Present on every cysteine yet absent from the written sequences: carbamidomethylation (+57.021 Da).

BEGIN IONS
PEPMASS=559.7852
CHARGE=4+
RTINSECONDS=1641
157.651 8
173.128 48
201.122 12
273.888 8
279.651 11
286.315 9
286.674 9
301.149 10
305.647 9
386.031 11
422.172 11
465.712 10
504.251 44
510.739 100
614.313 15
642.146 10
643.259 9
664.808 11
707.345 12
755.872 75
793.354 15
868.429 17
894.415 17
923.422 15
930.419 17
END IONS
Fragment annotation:
793.35 y7
930.42 y8 +H
465.71 y8^2
614.31 y11^2 +ALL
707.35 y13^2 +GE
755.87 y14^2 +P
504.25 y14^3
868.43 y16^2 +PQ
201.12 b2 +SL
173.13 a2
301.15 int. GKD
First choice: SLGKDPQPGEALLHCSVGQSR
How sure: fairly high
Theoretical neutral mass: 2235.1066 Da
Mass error: +2.3 ppm
Explained intensity: 53%
Backbone bonds with an ion: 7 of 20
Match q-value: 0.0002
Source protein: Tetratricopeptide repeat family protein (MSMEG_4339, A0R0C6)
Protein's organism: Mycolicibacterium smegmatis
Stretches of unproven order: S1-L2, G3-D5, P6-Q7, G9-E10, A11-L13, C15-R21

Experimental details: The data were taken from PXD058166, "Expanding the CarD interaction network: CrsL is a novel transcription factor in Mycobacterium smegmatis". The sample under study is from Mycolicibacterium smegmatis. Recorded for this sample: material: cells; genotype: wild type (untagged); time: stationary phase (24 h); medium: Middlebrook 7H9 with 0.2% glycerol and 0.05% Tween 80; extract: anti-FLAG immunoprecipitation eluate. The enzyme used for digestion was trypsin. Precursors were fragmented using HCD; instrument: Orbitrap Fusion Lumos.